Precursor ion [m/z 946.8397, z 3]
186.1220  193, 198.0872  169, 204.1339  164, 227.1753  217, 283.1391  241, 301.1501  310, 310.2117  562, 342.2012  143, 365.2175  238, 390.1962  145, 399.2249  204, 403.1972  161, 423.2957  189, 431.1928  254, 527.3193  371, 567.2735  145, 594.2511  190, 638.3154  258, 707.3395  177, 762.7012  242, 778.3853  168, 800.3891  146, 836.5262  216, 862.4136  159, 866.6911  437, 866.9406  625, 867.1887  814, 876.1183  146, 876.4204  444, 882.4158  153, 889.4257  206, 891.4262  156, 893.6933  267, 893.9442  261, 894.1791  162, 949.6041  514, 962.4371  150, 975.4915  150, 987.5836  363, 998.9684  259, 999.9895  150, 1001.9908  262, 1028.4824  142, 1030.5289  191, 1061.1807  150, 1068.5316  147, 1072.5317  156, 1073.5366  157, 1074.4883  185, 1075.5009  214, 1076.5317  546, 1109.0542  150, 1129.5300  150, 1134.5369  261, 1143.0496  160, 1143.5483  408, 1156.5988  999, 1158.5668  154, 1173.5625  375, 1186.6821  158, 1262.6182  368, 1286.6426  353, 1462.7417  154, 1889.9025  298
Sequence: ILDGKPVIIPGDGTSLWTVTHASDFAK
Reliability: near certain, 99%
Elemental formula: C130H204N32O39
Monoisotopic mass: 2837.4963 Da
Precursor error: +0.3 ppm
Explained intensity: 40%
Bonds covered: 14 of 26
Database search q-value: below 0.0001
Protein: SDR family oxidoreductase (WMQ36_17300, A0ABV1D8M0)
Location: 175-201
Precursor neutral mass: 2837.497 Da
Order not fixed by the main ion series: P6-I8, P10-T14, S15-L16, T20-H21, S23-D24, F25-K27
Peak annotations:
227.1753  b2
301.1501  DGK internal
310.2117  PVI internal
342.2012  b3
365.2175  y3
399.2249  b4
423.2957  PVII internal
527.3193  b5
567.2735  y5
638.3154  y6
836.5262  b8
876.4204  y8
949.6041  b9
975.4915  y9
1001.9908  y19++
1076.5317  y10
1156.5988  y22++
1262.6182  y11
1462.7417  y13
1889.9025  y18

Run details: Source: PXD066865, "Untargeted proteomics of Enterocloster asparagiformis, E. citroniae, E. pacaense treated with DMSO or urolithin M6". Experimental condition: material: cell lysate; treatment: vehicle (DMSO); time: 4 h. The proteins were cleaved with trypsin. Mass spectrometer used: Orbitrap Fusion.